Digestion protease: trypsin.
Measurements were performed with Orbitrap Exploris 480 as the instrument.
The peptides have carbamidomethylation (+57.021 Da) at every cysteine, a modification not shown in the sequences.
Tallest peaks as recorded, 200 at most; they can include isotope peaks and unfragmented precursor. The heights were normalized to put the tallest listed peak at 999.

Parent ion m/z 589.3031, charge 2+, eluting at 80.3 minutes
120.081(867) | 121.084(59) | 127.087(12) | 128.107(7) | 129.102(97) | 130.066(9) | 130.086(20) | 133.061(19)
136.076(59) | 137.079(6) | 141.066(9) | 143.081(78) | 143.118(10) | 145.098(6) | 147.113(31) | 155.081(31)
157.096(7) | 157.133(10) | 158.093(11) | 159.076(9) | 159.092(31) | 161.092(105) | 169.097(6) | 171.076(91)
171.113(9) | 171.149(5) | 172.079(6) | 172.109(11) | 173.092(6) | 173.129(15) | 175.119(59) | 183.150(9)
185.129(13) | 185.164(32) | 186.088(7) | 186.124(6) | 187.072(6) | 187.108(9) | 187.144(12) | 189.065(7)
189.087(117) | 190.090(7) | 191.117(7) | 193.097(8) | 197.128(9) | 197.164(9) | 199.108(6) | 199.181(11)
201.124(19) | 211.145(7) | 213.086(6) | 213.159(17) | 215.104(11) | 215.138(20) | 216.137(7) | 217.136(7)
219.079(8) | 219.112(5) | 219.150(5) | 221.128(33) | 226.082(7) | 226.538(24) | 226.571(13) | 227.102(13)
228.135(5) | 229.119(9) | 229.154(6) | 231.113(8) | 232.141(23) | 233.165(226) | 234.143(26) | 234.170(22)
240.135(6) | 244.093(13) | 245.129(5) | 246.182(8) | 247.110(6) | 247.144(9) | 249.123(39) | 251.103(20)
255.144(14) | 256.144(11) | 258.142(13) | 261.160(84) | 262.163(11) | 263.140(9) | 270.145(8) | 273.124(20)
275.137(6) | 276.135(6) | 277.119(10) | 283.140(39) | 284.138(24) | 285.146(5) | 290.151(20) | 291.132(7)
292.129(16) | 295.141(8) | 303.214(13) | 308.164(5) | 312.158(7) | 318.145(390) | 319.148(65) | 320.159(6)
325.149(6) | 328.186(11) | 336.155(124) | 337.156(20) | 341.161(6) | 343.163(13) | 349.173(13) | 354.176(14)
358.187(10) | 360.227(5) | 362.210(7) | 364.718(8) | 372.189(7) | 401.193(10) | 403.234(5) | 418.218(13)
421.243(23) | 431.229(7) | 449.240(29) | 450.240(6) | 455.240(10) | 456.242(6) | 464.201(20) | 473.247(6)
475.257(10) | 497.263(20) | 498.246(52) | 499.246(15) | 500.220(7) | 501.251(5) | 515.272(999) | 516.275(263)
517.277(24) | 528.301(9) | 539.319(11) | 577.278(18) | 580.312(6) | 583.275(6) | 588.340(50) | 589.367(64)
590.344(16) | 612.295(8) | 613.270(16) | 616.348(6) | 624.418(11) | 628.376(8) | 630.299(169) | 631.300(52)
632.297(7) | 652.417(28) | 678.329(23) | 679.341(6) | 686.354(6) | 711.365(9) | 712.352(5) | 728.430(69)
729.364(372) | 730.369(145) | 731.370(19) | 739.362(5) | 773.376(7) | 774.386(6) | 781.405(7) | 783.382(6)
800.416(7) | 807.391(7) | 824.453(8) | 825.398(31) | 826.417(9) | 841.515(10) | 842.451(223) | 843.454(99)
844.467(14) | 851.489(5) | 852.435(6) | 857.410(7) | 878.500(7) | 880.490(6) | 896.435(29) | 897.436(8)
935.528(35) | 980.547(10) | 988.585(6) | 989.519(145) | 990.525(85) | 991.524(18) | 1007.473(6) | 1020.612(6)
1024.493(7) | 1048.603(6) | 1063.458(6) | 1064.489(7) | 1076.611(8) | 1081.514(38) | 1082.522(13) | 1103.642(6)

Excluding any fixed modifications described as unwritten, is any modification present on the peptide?
No, nothing to report.

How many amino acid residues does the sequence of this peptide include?
10 residues.

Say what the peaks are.
175.119 y1 +R, 232.141 y2 +G, 418.218 y3 +W, 515.272 y4 +P, 630.299 y5 +D, 729.364 y6 +V, 842.451 y7 +I, 989.519 y8 +F, 189.087 b2 +ST, 336.155 b3 +F, 449.240 b4 +I, 158.093 y1-NH3, 401.193 y3-NH3, 497.263 y4-H2O, 498.246 y4-NH3, 613.270 y5-NH3, 171.076 b2-H2O, 318.145 b3-H2O, 431.229 b4-H2O, 161.092 a2, 421.243 a4, 185.164 internal IV-CO, 187.108 internal VD-CO, 213.086 internal DP, 213.159 internal IV, 215.104 internal VD, 221.128 internal TF-CO, 231.113 internal TF-H2O, 233.165 internal FI-CO, 249.123 internal TF, 256.144 internal PW-CO, 261.160 internal FI, 284.138 internal PW, 328.186 internal IVD, 341.161 internal PWG, 360.227 internal FIV, 362.210 internal TFI, 475.257 internal FIVD, 120.081 imm(F), 159.092 imm(W), 121.084 imm(F) isotope, 172.079 b2-H2O isotope, 190.090 b2 isotope, 234.170 internal FI-CO isotope, 262.163 internal FI isotope, 319.148 b3-H2O isotope, 337.156 b3 isotope, 450.240 b4 isotope, 499.246 y4-NH3 isotope, 516.275 y4 isotope, 517.277 y4 2nd isotope, 631.300 y5 isotope, 632.297 y5 2nd isotope, 730.369 y6 isotope, 731.370 y6 2nd isotope, 843.454 y7 isotope, 990.525 y8 isotope, 991.524 y8 2nd isotope

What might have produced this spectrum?
STFIVDPWGR - firm

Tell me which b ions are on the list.
b2, b3 and b4.

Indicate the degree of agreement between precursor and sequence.
Expected m/z 589.3037; deviation -0.9 ppm.